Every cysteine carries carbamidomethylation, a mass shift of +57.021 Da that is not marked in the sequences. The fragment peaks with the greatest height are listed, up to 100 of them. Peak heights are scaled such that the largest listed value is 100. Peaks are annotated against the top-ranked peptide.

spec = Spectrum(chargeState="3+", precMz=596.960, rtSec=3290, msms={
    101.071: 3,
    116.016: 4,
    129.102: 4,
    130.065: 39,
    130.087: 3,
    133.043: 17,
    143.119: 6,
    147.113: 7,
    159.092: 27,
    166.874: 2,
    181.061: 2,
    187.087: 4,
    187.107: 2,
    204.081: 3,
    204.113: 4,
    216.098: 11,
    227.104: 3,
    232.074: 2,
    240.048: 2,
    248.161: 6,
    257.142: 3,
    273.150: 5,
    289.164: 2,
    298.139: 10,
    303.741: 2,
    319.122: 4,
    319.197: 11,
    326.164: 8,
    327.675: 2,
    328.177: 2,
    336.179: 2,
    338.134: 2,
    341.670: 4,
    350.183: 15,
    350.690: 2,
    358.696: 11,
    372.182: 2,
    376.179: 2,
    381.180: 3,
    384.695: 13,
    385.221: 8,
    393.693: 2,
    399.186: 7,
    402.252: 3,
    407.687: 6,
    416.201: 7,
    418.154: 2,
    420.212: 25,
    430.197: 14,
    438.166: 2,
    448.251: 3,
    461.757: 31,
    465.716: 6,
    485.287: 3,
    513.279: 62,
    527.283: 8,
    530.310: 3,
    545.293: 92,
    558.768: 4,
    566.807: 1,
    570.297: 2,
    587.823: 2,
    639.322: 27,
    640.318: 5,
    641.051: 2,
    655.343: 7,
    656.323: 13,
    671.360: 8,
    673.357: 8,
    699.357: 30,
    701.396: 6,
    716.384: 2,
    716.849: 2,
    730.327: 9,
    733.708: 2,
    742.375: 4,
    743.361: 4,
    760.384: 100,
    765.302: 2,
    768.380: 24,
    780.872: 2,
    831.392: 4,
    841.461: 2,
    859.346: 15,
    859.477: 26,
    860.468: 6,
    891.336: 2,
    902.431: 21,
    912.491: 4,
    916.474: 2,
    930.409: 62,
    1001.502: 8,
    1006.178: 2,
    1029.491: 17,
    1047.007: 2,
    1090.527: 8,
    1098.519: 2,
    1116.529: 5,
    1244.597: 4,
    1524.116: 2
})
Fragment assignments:
y7: 760.38
y5: 545.29
b4: 513.28
b5: 699.36
W immonium: 159.09
b8: 1029.49
C(cam) immonium: 133.04
b5(2+): 350.18
b6(2+): 430.20
y6-NH3: 656.32
internal SQ: 216.10
y3: 319.20
internal PEA: 298.14
a5: 671.36
y5-H2O: 527.28
a8: 1001.50
y6: 673.36
y10: 1090.53
b3: 385.22
y6-H2O: 655.34
y1: 147.11
internal PEAT: 399.19
b7(2+): 465.72
y2: 248.16
b9: 1116.53
y5(2+): 273.15
b10: 1244.60
y7-NH3: 743.36
y7-H2O: 742.38
b9(2+): 558.77
b5-NH3(2+): 341.67
y1-H2O: 129.10
b4(2+): 257.14
Q immonium: 101.07
y1-NH3: 130.09
internal CA-CO: 204.08
internal PE: 227.10
y6-H2O(2+): 328.18
internal CA: 232.07
internal WCA: 418.15
y7-NH3(2+): 372.18
b9-H2O: 1098.52
internal SV: 187.11
Possible peptides: {"(+42.01)-RSVQWCAVSQPEATK": "99%"}
Modified residues: acetylation on the N-terminus
Molecular formula: C76H121N23O25S
Calculated monoisotopic mass: 1787.8625 Da
Bond coverage: 11 of 14
Organism: Homo sapiens
Residues whose order the peaks leave open: R1-V3, P11-E12

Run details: This one is from Homo sapiens. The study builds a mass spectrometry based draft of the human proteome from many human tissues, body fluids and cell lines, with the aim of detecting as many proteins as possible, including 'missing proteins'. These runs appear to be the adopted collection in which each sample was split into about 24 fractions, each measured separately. The digest was prepared with trypsin. Spectra were acquired by HCD fragmentation.